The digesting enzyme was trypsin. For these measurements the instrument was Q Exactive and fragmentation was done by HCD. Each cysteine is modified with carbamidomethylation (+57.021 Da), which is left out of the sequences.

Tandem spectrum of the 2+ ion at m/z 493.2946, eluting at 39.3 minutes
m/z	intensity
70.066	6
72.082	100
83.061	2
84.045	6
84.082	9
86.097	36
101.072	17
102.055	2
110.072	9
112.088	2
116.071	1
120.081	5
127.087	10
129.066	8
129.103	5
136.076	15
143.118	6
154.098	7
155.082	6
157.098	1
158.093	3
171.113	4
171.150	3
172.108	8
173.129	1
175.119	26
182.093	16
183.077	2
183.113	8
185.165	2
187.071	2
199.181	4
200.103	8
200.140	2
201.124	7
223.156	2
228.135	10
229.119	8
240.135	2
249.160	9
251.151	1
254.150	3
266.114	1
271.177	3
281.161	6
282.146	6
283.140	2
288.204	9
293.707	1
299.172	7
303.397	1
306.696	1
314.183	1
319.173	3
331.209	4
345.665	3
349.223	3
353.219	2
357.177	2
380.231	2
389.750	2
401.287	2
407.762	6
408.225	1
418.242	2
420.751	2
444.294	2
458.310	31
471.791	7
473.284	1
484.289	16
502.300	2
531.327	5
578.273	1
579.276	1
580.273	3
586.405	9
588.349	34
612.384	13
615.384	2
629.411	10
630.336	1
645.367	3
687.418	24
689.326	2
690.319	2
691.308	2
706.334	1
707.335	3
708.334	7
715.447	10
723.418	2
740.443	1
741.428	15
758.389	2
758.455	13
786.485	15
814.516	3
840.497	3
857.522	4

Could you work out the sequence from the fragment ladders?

With m/z 493.2946 and charge 2+, the precursor has a neutral mass of 984.575 Da.

y ions read from the C-terminal end; the starting point is water plus a proton (19.018):
y1 175.119: +156.101 = R
y ion 331.209: +156.090 = perhaps R, or G + V (order unknown)
y ion 444.294: +113.085 = L/I
y ion 531.327: +87.033 = S
y ion 588.349: +57.022 = G
y ion 687.418: +99.069 = V
y ion 786.485: +99.067 = V
y ion 857.522: +71.037 = A
Between the last y ion and the whole peptide (MH+): 128.06 = Q

b fragments, read from the N-terminus, starting with one proton (1.007):
b2 200.103: +199.096 = perhaps A + Q (order unknown)
b3 299.172: +99.069 = V

These singly charged ions give only part of the sequence: QAVVGSL[gap 156.090]R. L = Leu or Ile.

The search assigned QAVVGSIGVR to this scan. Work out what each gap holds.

Gap 156.090 -> GV (156.090)
Peptide mass: 984.572 Da (calculated).

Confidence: secure
Annotated peaks: 72.082 imm V | 86.097 imm L/I | 588.349 y6 | 175.119 y1 | 687.418 y7 | 101.072 a1 | 484.289 precursor-H2O²⁺ | 182.093 b2-H2O | 786.485 y8 | 200.103 b2 | 172.108 a2 | 183.113 internal-SI-H2O | 299.172 b3 | 201.124 internal-SI | 282.146 b3-NH3 | 281.161 b3-H2O | 84.045 imm Q-NH3 | 143.118 internal-AV-CO | 129.103 internal-VG-CO | 531.327 y5 | 331.209 y3 | 171.113 internal-AV | 857.522 y9 | 158.093 y1-NH3 | 271.177 a3 | 840.497 y9-NH3 | 183.077 b2-NH3 | 380.231 b4-H2O | 444.294 y4 | 420.751 y9-NH3²⁺ | 112.088 imm R-NH3 | 157.098 internal-VG | 173.129 internal-SI-CO | 314.183 y3-NH3